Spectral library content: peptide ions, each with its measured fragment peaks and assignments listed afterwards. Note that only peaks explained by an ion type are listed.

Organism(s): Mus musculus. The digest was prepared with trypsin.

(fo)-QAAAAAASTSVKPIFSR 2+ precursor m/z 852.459
101.071 5 immonium Q
120.081 19 immonium F
157.061 10 b1
175.119 14 y1
183.150 7 internal-PI-CO
211.144 6 internal-PI
214.119 6 internal-AAA
228.097 53 b2
299.134 82 b3
370.171 100 b4
409.219 6 y3
441.209 61 b5
512.247 39 b6
583.281 15 b7
596.836 6 y11^2+
619.356 41 y5
667.872 8 y13^2+
668.375 11 y13^2+ 13C
747.450 15 y6
843.943 5 prec-NH3^2+
846.522 8 y7
933.549 15 y8
1034.604 16 y9
1121.630 40 y10
1182.621 17 b13
1192.666 33 y11
1263.704 30 y12
1264.702 31 y12 13C
1334.748 21 y13
1405.785 10 y14
Posterior probability: 0.90

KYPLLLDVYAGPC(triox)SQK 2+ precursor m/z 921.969
101.071 10 immonium Q
129.102 100 y1-H2O
130.087 14 y1-NH3
136.076 30 immonium Y
147.113 27 y1
183.149 19 internal-PL-CO
211.144 24 internal-PL
216.097 9 internal-SQ
257.161 16 y2-H2O
258.144 25 y2-NH3
263.138 9 internal-VY
274.153 6 b2-H2O
275.171 35 y2
292.164 15 b2
324.228 39 internal-PLL
362.203 50 y3
374.207 8 internal-YPL
437.311 15 internal-PLLL
464.143 9 internal-PC(triox)SQ
487.290 6 internal-YPLL
496.169 12 y4-NH3
513.198 26 y4
552.338 26 internal-PLLLD
587.388 7 a5
593.226 11 y5-NH3
610.249 43 y5
615.385 8 b5
650.243 15 y6-NH3
667.273 48 y6
721.282 8 y7-NH3
738.308 42 y7
843.490 9 b7
884.346 7 y8-NH3
901.370 23 y8
942.555 15 b8
1000.437 9 y9
1176.665 10 b10
1551.782 6 y14
Posterior probability: 0.90

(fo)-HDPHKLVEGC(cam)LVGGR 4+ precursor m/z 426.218
102.055 7 immonium E
110.071 10 immonium H
112.087 4 immonium R-NH3
133.043 10 immonium C(cam)
158.092 16 y1-NH3
166.061 14 b1
175.119 33 y1
194.619 4 y4^2+
215.115 6 y2-NH3
232.140 4 y2
235.117 4 internal-PH
253.094 6 a2
263.077 8 b2-H2O
272.134 10 y3-NH3
281.088 39 b2
289.162 100 y3
371.202 5 y4-NH3
378.695 4 b6^2+
388.230 62 y4
501.315 13 y5
515.198 7 b4
521.262 5 b9^2+
592.267 5 b10-H2O^2+
601.274 10 b10^2+
Posterior probability: 0.90